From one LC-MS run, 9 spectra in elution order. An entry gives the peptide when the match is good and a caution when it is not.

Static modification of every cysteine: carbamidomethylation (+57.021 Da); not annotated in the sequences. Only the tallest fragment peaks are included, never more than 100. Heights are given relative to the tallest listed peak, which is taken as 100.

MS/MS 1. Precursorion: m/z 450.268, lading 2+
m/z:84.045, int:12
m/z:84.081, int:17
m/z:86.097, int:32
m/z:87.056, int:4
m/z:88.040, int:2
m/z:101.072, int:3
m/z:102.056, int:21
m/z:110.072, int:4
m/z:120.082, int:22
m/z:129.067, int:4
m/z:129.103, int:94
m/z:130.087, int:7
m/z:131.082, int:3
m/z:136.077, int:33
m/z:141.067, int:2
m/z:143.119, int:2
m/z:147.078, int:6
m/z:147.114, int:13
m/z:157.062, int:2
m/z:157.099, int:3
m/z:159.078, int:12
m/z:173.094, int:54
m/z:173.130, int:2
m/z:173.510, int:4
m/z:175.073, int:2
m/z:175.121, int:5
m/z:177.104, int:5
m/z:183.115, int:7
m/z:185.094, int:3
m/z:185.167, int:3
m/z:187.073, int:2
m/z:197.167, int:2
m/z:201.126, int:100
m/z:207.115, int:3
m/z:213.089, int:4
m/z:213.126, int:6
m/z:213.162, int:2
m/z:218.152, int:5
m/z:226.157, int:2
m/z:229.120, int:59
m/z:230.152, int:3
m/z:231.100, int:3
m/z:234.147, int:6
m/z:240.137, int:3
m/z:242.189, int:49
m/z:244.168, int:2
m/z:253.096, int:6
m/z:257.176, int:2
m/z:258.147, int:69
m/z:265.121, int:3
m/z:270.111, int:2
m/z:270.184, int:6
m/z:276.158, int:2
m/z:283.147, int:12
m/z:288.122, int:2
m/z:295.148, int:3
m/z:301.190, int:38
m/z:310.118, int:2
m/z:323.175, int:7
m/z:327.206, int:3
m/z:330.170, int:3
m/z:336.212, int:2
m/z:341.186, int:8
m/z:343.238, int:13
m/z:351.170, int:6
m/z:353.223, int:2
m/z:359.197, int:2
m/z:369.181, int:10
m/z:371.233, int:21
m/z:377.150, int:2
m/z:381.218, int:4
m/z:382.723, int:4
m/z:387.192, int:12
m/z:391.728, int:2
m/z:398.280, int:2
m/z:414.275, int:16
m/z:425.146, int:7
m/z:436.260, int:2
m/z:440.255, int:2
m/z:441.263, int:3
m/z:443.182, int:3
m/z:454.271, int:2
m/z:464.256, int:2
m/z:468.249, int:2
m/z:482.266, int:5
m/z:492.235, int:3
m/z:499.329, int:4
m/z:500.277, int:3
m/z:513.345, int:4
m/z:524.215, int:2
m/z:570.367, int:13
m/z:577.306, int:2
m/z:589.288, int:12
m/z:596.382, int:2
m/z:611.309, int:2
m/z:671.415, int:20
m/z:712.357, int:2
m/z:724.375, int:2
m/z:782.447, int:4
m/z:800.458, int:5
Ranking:
- VETGVIKPG: 99%
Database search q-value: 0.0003 | Organism: Saccharomyces cerevisiae | Specificity: one end was not made by the enzyme
Annotation: a2 = 201.13; int(TGV) = 258.15; b2 = 229.12; y2 = 173.09; y3 = 301.19; immonium L/I = 86.10; immonium E = 102.06; int(TGVI) = 371.23; y7 = 671.42; immonium K-NH3 = 84.08; y4 = 414.28; y6 = 570.37; immonium E-H2O = 84.05; b4 = 387.19; b4-H2O = 369.18; int(GVI) = 270.18; y8 = 800.46; y5 = 513.35; y8-H2O = 782.45; int(TGV-H2O) = 240.14; y7-H2O(2+) = 327.21; prec-H2O(2+) = 441.26; b3 = 330.17; int(ETG) = 288.12; a4 = 359.20; b5-H2O = 468.25; y5(2+) = 257.18; int(GVIK) = 398.28; y7(2+) = 336.21; y8-H2O(2+) = 391.73; int(ETG-H2O) = 270.11

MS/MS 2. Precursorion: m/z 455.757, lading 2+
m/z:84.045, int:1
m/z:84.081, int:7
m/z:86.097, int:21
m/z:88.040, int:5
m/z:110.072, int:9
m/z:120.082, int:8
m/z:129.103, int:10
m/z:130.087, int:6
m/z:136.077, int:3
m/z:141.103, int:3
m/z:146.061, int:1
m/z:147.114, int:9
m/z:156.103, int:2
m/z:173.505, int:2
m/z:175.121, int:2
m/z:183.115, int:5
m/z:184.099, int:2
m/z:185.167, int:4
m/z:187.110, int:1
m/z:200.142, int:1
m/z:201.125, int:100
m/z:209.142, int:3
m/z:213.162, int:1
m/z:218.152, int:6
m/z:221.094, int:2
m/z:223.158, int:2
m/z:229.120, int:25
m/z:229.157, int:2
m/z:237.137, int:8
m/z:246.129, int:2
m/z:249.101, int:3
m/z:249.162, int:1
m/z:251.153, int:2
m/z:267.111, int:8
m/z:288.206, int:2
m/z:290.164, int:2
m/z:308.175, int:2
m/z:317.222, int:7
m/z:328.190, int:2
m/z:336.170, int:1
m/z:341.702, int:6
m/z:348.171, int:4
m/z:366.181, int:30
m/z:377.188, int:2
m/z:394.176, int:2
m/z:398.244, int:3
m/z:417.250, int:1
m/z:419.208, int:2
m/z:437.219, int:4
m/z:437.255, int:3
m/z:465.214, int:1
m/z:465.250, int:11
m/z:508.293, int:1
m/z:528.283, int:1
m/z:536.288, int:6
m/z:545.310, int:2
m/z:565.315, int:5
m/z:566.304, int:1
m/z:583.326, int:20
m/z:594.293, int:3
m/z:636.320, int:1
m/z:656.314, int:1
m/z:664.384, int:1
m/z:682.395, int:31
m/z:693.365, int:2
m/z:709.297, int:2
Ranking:
- DLVEHVAK: 99%
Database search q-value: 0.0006 | Specificity: one end was not made by the enzyme
Annotation: a2 = 201.13; y6 = 682.40; int(VEH) = 366.18; b2 = 229.12; immonium L/I = 86.10; y5 = 583.33; int(VEHV) = 465.25; y1-H2O = 129.10; y1 = 147.11; immonium H = 110.07; int(EH) = 267.11; int(HV) = 237.14; y3 = 317.22; immonium K-NH3 = 84.08; y1-NH3 = 130.09; y2 = 218.15; y6(2+) = 341.70; a1 = 88.04; y5-H2O = 565.32; int(VEH-H2O) = 348.17; int(EHVA) = 437.22; int(LV-CO) = 185.17; b5 = 594.29; int(HV-CO) = 209.14; int(EH-H2O) = 249.10; y4-NH3 = 437.26; y7(2+) = 398.24; int(HVA) = 308.18; b3 = 328.19; b6 = 693.37; immonium E-H2O = 84.05; y5-NH3 = 566.30; y6-H2O = 664.38; int(LV) = 213.16; y2-H2O = 200.14

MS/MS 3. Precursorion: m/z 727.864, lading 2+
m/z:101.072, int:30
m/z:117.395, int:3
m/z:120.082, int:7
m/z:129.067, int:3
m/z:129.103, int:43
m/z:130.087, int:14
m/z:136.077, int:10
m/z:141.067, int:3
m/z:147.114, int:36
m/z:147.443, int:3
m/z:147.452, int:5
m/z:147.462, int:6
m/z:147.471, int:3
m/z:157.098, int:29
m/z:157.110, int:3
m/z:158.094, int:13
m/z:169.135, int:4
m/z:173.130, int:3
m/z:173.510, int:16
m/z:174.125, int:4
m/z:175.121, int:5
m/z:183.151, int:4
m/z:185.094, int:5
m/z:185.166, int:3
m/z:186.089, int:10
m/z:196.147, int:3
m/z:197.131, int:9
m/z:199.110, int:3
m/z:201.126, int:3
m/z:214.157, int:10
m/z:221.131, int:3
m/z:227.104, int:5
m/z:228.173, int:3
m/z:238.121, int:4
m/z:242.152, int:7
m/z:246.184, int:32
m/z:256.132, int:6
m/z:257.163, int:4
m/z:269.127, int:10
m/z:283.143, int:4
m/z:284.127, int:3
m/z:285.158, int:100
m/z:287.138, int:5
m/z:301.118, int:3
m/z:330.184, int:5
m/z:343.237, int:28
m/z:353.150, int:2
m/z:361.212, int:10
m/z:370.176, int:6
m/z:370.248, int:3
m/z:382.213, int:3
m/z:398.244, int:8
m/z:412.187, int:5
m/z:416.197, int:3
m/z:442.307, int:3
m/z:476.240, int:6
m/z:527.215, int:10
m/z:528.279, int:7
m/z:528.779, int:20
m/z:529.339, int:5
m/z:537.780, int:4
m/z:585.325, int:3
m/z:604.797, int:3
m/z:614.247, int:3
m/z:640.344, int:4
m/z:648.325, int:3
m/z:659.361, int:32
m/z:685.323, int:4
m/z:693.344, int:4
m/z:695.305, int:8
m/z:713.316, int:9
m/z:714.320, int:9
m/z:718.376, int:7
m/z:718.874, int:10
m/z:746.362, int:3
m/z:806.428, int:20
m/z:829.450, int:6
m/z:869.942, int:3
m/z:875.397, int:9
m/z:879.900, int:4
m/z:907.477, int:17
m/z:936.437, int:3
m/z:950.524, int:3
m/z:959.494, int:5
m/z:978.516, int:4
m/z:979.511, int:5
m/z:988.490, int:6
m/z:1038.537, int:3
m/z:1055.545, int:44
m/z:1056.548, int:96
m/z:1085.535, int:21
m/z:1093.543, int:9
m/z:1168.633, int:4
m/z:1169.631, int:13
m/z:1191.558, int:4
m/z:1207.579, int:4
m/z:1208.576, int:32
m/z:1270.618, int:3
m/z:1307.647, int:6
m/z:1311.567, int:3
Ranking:
- SPANPIGTYEYSR: 50%
Annotation: a2 = 157.10; y9 = 1085.54; y1-NH3 = 158.09; immonium Y = 136.08; y7 = 875.40; b4 = 370.18; b3 = 256.13; y8 = 988.49; y1 = 175.12; b2 = 185.09; b3-H2O = 238.12; y1-H2O = 157.11; y11 = 1270.62; b4-NH3 = 353.15

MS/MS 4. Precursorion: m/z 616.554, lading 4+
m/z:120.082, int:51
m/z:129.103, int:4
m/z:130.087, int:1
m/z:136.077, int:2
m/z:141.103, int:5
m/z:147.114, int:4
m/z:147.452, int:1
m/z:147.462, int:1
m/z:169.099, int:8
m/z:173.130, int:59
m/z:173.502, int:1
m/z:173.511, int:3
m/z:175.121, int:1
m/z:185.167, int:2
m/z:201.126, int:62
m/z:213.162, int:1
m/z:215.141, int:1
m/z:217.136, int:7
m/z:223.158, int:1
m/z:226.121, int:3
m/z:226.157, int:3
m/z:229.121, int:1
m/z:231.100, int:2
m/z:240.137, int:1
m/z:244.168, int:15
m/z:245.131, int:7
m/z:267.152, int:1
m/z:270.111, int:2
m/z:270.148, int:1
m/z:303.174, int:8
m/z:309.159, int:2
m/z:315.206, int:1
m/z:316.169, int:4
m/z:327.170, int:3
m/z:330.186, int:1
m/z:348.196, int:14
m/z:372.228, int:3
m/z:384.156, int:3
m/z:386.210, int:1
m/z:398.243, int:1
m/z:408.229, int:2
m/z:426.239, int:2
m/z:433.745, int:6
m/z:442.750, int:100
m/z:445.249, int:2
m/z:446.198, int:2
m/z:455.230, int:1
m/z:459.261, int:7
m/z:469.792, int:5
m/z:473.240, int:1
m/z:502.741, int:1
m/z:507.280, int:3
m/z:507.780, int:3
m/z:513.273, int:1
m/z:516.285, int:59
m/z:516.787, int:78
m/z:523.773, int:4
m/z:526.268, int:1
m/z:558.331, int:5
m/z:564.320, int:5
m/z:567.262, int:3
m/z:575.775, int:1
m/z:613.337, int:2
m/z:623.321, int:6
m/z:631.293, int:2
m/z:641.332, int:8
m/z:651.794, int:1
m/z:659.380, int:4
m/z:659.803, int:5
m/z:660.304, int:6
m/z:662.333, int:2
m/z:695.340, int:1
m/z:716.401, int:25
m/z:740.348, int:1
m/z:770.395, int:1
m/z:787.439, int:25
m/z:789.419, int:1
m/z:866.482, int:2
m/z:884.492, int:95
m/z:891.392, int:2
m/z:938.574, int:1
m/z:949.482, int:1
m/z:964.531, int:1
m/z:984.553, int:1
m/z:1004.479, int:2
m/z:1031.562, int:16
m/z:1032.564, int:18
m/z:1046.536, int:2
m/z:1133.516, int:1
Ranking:
- VEMHHEQLEQGVPGDNVGFNVK: 90%
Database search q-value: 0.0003 | Organism: Saccharomyces cerevisiae | Specificity: one end was not made by the enzyme
Annotation: a2 = 201.13; immonium F = 120.08; b11(2+) isotope = 660.30; b11(2+) = 659.80; y5 = 564.32; y10(2+) = 523.77; y1-H2O = 129.10; y1 = 147.11; b9(2+) = 567.26; y10 = 1046.54; b10(2+) = 631.29; b7(2+) = 446.20; b7 = 891.39; b8 = 1004.48; b8(2+) = 502.74; y1-NH3 = 130.09; y9 = 949.48; b2 = 229.12; b9 = 1133.52

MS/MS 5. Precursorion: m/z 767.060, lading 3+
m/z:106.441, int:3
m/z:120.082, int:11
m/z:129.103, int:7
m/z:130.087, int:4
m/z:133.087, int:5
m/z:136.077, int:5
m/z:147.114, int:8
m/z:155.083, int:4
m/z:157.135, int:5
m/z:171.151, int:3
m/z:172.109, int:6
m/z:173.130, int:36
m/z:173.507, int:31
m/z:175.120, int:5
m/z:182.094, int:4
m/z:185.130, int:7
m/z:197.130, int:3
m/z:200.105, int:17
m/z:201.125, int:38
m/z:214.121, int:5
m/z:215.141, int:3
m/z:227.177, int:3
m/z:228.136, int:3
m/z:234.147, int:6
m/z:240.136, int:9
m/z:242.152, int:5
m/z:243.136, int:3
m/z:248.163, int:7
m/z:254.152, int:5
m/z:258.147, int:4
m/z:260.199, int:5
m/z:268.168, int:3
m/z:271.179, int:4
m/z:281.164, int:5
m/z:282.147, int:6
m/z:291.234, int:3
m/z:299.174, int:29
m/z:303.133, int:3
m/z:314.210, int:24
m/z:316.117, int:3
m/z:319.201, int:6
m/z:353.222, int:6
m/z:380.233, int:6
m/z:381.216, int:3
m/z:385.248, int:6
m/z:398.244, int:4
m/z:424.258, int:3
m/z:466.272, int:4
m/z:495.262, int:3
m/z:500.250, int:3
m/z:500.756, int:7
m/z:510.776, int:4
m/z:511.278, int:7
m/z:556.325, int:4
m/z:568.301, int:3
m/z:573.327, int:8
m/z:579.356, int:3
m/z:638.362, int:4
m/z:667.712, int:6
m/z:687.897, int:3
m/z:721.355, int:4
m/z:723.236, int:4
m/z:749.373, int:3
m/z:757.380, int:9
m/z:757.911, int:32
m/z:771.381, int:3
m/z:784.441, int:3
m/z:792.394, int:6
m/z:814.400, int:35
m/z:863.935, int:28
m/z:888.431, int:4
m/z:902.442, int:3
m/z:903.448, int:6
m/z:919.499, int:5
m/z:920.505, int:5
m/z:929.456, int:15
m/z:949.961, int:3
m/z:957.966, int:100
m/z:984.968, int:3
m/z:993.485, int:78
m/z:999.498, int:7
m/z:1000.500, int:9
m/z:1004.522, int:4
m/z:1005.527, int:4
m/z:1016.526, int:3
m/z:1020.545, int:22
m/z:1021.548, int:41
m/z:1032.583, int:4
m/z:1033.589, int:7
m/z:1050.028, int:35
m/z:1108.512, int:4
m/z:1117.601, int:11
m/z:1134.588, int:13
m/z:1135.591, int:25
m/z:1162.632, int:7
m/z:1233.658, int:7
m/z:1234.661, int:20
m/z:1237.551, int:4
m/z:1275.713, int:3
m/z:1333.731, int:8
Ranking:
- SLLAGMVNSQNERDEVANPVR: 99%
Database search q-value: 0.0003 | Organism: Saccharomyces cerevisiae | Specificity: one end was not made by the enzyme
Annotation: y17(2+) = 957.97; y18(2+) = 993.49; b2 = 201.13; a2 = 173.13; y19(2+) = 1050.03; y14(2+) = 814.40; y15(2+) = 863.94; b3 = 314.21; y16(2+) = 929.46; y13(2+) = 757.38; int(LA) = 185.13; b4 = 385.25; int(LAG) = 242.15; int(VN) = 214.12; int(LA-CO) = 157.14; y1 = 175.12; y5 = 556.33; y6-NH3 = 638.36; y7 = 784.44; y18-NH3(2+) = 984.97; int(LL) = 227.18; int(RDEV) = 500.25; b5-H2O = 424.26; b14-H2O(2+) = 749.37; int(PV) = 197.13

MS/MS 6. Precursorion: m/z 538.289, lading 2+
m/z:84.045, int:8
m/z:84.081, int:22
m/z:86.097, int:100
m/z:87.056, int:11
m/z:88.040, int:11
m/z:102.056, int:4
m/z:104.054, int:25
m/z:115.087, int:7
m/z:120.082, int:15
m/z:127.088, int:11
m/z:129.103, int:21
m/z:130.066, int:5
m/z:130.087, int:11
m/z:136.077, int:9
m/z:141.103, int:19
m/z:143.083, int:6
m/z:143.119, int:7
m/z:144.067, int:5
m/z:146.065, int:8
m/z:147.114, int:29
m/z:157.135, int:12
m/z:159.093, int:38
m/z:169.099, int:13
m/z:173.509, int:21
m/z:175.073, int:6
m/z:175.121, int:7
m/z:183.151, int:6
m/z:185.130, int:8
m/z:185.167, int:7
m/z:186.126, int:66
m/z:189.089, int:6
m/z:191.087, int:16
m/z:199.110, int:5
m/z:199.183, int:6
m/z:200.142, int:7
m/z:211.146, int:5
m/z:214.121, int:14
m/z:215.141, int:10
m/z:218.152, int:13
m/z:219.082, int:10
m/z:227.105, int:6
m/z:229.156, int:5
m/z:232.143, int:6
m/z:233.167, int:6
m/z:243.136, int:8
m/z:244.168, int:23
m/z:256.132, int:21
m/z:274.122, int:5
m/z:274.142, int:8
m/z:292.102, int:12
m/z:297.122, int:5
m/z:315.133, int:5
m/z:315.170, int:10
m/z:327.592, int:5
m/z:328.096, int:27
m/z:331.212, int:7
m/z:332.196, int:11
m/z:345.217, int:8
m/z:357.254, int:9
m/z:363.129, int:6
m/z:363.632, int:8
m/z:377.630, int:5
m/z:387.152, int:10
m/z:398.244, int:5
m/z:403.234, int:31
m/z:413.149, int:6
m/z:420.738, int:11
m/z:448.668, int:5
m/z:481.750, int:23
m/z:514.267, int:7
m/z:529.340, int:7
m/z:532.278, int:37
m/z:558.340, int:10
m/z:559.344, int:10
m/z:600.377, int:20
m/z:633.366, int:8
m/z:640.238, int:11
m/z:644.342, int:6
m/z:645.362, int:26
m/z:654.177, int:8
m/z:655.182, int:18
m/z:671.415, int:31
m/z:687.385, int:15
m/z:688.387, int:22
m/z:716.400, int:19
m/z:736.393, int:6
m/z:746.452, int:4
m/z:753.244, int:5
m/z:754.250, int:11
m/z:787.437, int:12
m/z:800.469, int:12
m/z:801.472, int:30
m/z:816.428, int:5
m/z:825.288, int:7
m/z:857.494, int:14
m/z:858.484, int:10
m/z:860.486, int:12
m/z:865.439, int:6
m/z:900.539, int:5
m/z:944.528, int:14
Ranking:
- MSWAAIATPK: 99%
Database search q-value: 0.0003 | Organism: Saccharomyces cerevisiae
Annotation: immonium L/I = 86.10; immonium W = 159.09; y7 = 671.42; y1 = 147.11; immonium M = 104.05; y2 = 244.17; immonium K-NH3 = 84.08; y1-H2O = 129.10; y6 = 600.38; a2 = 191.09; y9 = 944.53; y8 = 857.49; y1-NH3 = 130.09; y8-NH3(2+) = 420.74; b2 = 219.08; b3-H2O = 387.15; y3 = 345.22; y5 = 529.34; y4-H2O = 398.24

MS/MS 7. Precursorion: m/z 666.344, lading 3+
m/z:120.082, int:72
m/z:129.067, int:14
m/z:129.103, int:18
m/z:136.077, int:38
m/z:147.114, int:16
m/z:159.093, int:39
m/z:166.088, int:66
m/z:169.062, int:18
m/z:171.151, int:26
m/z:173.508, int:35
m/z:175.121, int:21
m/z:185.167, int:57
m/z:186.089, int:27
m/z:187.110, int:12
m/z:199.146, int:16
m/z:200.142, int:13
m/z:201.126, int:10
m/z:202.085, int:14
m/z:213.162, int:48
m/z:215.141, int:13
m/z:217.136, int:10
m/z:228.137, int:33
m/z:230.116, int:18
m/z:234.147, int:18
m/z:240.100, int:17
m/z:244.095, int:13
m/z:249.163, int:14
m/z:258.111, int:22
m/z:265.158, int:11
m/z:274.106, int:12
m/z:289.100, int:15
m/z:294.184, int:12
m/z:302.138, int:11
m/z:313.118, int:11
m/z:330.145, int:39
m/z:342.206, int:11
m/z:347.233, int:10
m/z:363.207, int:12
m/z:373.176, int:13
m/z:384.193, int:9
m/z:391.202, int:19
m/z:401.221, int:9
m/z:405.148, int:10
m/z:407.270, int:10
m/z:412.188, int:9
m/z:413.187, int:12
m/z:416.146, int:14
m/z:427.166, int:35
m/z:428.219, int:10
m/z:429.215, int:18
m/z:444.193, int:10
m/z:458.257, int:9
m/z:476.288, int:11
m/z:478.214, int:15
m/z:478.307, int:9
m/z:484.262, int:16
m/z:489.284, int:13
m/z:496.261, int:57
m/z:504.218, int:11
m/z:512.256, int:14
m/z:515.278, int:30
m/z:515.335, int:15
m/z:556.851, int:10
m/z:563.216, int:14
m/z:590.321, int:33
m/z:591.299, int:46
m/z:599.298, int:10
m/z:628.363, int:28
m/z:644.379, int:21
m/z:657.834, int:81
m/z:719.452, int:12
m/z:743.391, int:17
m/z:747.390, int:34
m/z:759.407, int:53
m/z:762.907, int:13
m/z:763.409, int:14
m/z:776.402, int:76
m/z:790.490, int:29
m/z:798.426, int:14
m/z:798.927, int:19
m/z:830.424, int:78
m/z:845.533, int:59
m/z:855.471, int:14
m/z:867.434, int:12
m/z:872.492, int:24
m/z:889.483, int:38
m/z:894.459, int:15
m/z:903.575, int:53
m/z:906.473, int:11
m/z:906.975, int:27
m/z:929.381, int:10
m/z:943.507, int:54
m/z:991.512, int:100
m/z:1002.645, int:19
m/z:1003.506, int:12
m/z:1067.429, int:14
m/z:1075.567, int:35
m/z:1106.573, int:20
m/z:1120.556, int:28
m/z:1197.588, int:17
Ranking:
- QCLATLLGHNDWVSQVR: 65%
Annotation: immonium W = 159.09; y1 = 175.12; y14(2+) isotope = 798.93; y10 = 1197.59; b2 = 289.10; y13(2+) isotope = 763.41; y14(2+) = 798.43; y13(2+) = 762.91; y4 = 489.28; y8 = 1003.51; y10(2+) = 599.30

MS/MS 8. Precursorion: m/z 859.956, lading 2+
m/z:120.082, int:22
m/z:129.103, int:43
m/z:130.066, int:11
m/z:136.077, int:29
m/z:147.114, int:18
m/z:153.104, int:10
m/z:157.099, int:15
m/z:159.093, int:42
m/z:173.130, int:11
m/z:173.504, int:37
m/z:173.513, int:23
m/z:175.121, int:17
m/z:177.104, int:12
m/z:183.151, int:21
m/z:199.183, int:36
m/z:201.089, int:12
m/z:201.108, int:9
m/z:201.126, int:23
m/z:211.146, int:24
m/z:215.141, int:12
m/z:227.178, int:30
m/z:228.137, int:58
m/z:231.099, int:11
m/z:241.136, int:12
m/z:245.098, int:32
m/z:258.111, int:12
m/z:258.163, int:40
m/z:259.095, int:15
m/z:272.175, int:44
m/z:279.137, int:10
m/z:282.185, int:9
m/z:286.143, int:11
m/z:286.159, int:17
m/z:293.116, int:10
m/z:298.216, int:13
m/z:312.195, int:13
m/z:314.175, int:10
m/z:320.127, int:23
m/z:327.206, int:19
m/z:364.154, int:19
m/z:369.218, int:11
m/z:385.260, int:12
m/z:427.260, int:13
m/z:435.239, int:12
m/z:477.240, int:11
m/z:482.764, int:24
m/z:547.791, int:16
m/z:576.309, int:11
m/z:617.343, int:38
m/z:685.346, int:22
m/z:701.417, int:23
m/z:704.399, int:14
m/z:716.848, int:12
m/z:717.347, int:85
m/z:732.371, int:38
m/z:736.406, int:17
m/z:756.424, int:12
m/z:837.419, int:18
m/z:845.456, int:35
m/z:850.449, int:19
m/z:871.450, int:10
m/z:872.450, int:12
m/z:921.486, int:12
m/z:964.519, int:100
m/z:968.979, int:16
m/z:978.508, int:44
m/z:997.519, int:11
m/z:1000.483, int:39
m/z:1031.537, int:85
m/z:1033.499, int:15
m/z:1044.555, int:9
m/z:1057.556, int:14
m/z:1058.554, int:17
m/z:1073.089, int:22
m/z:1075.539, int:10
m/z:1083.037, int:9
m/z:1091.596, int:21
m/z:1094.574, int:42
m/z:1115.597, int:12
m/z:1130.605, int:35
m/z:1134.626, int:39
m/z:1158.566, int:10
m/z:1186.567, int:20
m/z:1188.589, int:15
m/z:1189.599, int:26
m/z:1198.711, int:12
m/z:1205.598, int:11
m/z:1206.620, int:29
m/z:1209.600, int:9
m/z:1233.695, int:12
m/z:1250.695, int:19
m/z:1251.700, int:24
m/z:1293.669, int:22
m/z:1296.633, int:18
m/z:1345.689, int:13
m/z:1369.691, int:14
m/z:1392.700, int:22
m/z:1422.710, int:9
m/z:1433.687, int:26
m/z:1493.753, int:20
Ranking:
- LNVWDLGGQTSIRPY: 99%
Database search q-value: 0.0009 | Organism: Saccharomyces cerevisiae | Specificity: one end was not made by the enzyme
Annotation: b2 = 228.14; y9 = 978.51; immonium W = 159.09; y5-H2O = 617.34; y11 = 1206.62; immonium Y = 136.08; y11-NH3 = 1189.60; y12 = 1392.70; y10 = 1091.60; b3 = 327.21; y6 = 736.41; y3 = 435.24; y8 = 921.49; y2 = 279.14

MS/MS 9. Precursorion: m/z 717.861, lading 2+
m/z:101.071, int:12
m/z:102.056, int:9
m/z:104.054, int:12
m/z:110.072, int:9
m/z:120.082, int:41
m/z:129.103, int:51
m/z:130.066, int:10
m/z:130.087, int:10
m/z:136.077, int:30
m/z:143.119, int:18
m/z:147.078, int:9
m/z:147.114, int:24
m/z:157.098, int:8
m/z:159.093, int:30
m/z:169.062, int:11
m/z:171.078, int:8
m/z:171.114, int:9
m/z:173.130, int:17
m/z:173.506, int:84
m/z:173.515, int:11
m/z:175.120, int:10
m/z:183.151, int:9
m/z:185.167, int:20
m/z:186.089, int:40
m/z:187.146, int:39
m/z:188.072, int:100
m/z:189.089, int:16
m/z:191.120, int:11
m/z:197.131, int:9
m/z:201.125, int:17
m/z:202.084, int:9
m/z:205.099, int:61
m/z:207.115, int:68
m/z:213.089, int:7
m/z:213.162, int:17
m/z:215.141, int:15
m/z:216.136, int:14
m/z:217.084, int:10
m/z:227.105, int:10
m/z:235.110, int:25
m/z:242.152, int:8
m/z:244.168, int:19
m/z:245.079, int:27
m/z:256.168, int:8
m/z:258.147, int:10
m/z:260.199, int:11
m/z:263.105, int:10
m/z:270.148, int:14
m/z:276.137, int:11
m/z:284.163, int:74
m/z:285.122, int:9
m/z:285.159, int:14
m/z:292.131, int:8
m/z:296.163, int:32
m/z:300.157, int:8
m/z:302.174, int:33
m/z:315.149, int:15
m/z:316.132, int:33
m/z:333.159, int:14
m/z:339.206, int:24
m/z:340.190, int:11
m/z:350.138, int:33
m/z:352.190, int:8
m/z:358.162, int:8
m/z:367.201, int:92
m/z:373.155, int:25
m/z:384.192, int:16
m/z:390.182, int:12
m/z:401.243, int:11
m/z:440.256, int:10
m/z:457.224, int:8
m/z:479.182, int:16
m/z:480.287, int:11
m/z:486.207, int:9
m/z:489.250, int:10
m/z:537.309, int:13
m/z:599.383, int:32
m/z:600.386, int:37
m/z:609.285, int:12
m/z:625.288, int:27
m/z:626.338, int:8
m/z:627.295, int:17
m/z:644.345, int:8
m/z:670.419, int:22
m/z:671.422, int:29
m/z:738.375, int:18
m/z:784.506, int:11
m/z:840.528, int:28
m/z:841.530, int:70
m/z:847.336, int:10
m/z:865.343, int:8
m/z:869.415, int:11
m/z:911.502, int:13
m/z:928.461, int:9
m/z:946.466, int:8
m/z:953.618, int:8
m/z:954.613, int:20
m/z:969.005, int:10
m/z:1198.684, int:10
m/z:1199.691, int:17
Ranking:
- STIVGWNSTVGQW: 99%
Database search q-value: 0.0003 | Organism: Saccharomyces cerevisiae | Specificity: one end was not made by the enzyme
Annotation: b3-H2O = 284.16; y1 = 205.10; b3 = 302.17; y2-NH3 = 316.13; immonium W = 159.09; y3-NH3 = 373.16; b2 = 189.09; y2-H2O = 315.15; y2 = 333.16; y3 = 390.18; immonium Q = 101.07; b4 = 401.24; b5-H2O = 440.26; y4 = 489.25; b9-H2O = 928.46; b2-H2O = 171.08; b6 = 644.35; b6-H2O = 626.34; b9 = 946.47

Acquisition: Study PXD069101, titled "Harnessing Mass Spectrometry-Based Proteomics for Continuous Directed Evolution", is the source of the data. The sample analysed here came from Saccharomyces cerevisiae. Sample conditions: method: nano C18 LC, Orbitrap Fusion DDA, label-free. Proteolysis was carried out with trypsin. The technique used to fragment the peptides was HCD.